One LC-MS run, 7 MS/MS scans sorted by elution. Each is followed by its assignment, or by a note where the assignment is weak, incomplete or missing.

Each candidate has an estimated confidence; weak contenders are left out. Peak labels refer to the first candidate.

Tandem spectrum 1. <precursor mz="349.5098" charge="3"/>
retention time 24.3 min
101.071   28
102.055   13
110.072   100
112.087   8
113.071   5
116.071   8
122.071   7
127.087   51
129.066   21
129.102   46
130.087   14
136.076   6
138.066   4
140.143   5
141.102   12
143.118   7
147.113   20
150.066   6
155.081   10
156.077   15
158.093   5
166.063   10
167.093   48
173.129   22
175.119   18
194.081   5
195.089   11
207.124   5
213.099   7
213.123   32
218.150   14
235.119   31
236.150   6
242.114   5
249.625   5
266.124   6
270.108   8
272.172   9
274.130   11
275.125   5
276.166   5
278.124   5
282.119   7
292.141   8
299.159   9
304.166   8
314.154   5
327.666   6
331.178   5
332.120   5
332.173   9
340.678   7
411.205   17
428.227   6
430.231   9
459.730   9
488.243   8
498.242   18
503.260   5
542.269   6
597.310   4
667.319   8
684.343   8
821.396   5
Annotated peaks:
- a2, 101.07
- Imm-H, 110.07
- b2, 129.07
- y1-H2O, 129.10
- y1-NH3, 130.09
- y1, 147.11
- GPH internal, 292.14
- y6(2+), 411.21
- y3, 428.23
- y7(2+), 459.73
- y8(2+), 488.24
- y5-NH3, 667.32
- y5, 684.34
- y6, 821.40
Top candidate: AGPHQQSH[+57.0215]K - favoured, 70%

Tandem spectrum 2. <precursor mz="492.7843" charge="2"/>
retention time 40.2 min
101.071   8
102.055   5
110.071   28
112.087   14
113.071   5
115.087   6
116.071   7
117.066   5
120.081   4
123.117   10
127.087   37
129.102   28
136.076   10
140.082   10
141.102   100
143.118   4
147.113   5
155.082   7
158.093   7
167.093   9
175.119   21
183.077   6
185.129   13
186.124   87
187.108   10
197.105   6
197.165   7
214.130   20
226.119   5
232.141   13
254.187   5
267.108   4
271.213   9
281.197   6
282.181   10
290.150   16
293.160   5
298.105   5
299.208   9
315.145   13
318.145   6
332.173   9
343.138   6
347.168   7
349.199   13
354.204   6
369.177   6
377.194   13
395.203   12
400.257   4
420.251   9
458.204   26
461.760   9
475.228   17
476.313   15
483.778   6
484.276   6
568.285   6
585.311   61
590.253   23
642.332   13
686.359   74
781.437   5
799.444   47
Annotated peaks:
- Imm-Q, 101.07
- Imm-R-NH3, 112.09
- y1-NH3, 158.09
- y1, 175.12
- b1, 186.12
- a2, 271.21
- b2-H2O, 281.20
- b2-NH3, 282.18
- y5(2+), 293.16
- b2, 299.21
- b3, 400.26
- parent-H2O(2+), 483.78
- parent-H2O(2+)+i, 484.28
- y5-NH3, 568.29
- y5, 585.31
- y6, 686.36
- y7-H2O, 781.44
- y7, 799.44
Top candidate: [+57.0215]-KLTPQGQR - probable, 85%
Precursor mass error: +2.9 ppm
Share of listed intensity explained: 39%

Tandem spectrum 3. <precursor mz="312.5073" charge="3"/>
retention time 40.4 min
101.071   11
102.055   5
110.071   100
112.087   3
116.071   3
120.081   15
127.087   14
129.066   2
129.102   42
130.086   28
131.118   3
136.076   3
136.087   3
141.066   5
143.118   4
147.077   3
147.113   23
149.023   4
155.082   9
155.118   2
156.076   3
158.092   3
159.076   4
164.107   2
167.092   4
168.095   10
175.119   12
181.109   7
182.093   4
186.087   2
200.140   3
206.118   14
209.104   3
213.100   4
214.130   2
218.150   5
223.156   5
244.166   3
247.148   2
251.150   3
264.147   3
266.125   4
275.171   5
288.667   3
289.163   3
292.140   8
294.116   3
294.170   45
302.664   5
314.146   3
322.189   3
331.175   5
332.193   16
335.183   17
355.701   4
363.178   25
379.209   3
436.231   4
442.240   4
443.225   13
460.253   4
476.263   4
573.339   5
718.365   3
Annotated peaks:
- Imm-Q, 101.07
- Imm-H, 110.07
- a2, 127.09
- GA internal, 129.07
- y1-H2O, 129.10
- y1-NH3, 130.09
- y1, 147.11
- b2, 155.08
- QG-CO internal, 158.09
- AH-CO internal, 181.11
- b4(2+), 182.09
- QG internal, 186.09
- y2-H2O, 200.14
- AH internal, 209.10
- y2, 218.15
- HL-CO internal, 223.16
- HL internal, 251.15
- GAH internal, 266.13
- y3, 275.17
- b6(2+), 302.66
- QGGA internal, 314.15
- AHL internal, 322.19
- b7(2+), 331.18
- y4, 332.19
- a4, 335.18
- y7(2+), 355.70
- b4, 363.18
- HLQ internal, 379.21
- HLQG internal, 436.23
- y5-NH3, 443.23
- y5, 460.25
- b5, 476.26
- y6, 573.34
- b8, 718.37
Top candidate: [+26.0157]-AGAHLQGGAK - probable, 85%
Precursor mass error: +1.7 ppm
Share of listed intensity explained: 68%

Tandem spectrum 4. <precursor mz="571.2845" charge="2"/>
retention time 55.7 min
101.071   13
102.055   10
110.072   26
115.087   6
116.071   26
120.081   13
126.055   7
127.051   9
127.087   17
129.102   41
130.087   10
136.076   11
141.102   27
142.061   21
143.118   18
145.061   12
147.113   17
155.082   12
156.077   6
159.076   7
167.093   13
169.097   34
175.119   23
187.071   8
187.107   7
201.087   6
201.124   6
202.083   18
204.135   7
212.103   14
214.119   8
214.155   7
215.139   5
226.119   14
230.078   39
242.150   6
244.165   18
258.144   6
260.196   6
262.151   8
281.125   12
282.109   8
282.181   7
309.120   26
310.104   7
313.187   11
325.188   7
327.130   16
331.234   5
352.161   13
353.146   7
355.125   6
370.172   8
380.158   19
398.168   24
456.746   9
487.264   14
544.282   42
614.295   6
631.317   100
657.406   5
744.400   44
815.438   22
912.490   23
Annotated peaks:
- Imm-Q, 101.07
- GP-CO internal, 127.09
- PA-CO internal, 141.10
- a1, 145.06
- GP internal, 155.08
- PA internal, 169.10
- y1, 175.12
- LS internal, 201.12
- a2, 202.08
- PQ internal, 226.12
- b2, 230.08
- LSG internal, 258.14
- y2, 262.15
- PAL internal, 282.18
- b3-H2O, 309.12
- b3, 327.13
- a4, 370.17
- b4-H2O, 380.16
- b4, 398.17
- y9(2+), 456.75
- y4, 487.26
- y5, 544.28
- y6-NH3, 614.30
- y6, 631.32
- y7, 744.40
- y8, 815.44
- y9, 912.49
Top candidate: [+57.0215]-DGPALSGPQSR - favoured, 65%

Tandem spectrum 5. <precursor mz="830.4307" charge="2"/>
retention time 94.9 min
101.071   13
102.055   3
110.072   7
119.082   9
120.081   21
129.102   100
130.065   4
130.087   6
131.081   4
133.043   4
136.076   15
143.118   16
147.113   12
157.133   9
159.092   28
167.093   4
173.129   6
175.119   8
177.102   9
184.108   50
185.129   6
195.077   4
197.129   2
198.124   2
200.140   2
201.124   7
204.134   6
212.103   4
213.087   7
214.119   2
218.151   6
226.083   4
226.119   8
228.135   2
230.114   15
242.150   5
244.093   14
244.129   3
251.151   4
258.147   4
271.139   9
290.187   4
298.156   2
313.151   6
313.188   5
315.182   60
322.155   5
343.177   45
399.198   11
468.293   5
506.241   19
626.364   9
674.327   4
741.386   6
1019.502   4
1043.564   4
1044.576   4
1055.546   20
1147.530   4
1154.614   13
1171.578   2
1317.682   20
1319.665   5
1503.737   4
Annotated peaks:
- Imm-H, 110.07
- a1, 129.10
- y1-NH3, 130.09
- Imm-Y, 136.08
- y1, 147.11
- IA-CO internal, 157.13
- Imm-W, 159.09
- IA internal, 185.13
- y2-H2O, 200.14
- y2-NH3, 201.12
- y2, 218.15
- NI internal, 228.14
- HI internal, 251.15
- a2, 315.18
- b2, 343.18
- y4, 468.29
- b3, 506.24
- y6, 626.36
- b5-H2O, 674.33
- y7, 741.39
- y10, 1055.55
- y11, 1154.61
- y12, 1317.68
Top candidate: [+57.0215]-VWYVSNIDGTHIAK - favoured, 70%

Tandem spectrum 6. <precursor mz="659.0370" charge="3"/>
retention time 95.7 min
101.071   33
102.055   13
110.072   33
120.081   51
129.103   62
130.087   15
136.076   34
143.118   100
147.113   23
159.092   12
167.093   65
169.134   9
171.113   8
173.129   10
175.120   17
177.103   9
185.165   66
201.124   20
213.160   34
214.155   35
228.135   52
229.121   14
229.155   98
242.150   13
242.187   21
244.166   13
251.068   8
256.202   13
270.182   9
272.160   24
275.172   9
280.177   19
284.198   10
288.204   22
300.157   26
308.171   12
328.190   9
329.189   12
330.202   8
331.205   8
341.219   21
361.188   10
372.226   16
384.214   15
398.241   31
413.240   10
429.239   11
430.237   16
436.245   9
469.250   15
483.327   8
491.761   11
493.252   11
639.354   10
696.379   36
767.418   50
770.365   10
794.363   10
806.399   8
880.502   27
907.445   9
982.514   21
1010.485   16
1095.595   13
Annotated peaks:
- Imm-Q, 101.07
- Imm-H, 110.07
- y1-H2O, 129.10
- y1-NH3, 130.09
- Imm-Y, 136.08
- y1, 147.11
- a2, 185.17
- b2, 213.16
- GGL internal, 228.14
- LAG internal, 242.15
- y3, 275.17
- y8(2+), 384.21
- y4, 469.25
- b8(2+), 491.76
- y6, 639.35
- y7, 696.38
- y8, 767.42
- y9, 880.50
- b8, 982.51
- b9, 1095.60
Top candidate: VLYLHNNQLLAGGLH[+57.0215]AGK - probable, 90%
Precursor mass error: +4.7 ppm
Share of listed intensity explained: 40%

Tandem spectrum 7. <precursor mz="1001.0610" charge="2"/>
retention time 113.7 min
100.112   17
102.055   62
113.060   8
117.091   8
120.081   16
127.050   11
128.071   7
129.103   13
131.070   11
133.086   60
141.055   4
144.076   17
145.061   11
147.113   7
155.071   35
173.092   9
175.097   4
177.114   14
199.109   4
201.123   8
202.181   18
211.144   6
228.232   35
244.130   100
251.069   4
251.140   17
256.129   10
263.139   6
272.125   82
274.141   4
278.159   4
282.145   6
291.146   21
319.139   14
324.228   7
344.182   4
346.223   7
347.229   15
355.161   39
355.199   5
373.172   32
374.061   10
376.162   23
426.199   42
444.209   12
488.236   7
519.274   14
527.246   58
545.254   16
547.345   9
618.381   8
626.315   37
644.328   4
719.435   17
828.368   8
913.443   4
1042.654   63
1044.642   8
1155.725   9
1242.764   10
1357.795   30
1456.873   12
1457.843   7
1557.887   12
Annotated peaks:
- y1-H2O, 129.10
- a1, 145.06
- y1, 147.11
- TA internal, 173.09
- VT internal, 201.12
- LP internal, 211.14
- a2, 244.13
- TAT-H2O internal, 256.13
- b2, 272.13
- TAT internal, 274.14
- LPL internal, 324.23
- y3, 347.23
- b3-H2O, 355.16
- b3, 373.17
- b4-H2O, 426.20
- b4, 444.21
- b5-H2O, 527.25
- b5, 545.25
- y5, 547.35
- y6, 618.38
- b6-H2O, 626.32
- b6, 644.33
- y7, 719.44
- b8-H2O, 828.37
- y10, 1042.65
- y11, 1155.73
- y12, 1242.76
- y13, 1357.80
- y14, 1456.87
- y15, 1557.89
Top candidate: [+57.0215]-DVTATVDSLPLITASILSK - favoured, 70%

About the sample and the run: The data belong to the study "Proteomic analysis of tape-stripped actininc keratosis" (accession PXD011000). Sample source (organism): Homo sapiens. The protease here was trypsin. Fragment spectra were generated by HCD and measured on Q Exactive.